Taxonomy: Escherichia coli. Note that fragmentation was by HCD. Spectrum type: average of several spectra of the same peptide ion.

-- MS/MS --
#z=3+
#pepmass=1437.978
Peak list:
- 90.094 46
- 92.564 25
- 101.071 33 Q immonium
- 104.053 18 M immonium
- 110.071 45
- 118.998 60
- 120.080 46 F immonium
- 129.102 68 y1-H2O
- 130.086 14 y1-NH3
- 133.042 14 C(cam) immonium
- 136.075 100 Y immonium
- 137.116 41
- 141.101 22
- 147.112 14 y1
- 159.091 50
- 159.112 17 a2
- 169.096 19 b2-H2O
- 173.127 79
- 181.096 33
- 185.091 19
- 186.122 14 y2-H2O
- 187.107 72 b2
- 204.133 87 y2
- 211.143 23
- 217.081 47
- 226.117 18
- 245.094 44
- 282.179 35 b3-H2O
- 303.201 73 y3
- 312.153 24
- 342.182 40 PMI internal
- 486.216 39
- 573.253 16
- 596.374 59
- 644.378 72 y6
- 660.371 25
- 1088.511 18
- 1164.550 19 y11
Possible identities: {"VSIDTSSLQYENDDLM[+15.9949]RPDFNNDDYAIAC[+57.0215]CVSPMIVGK": "55%"}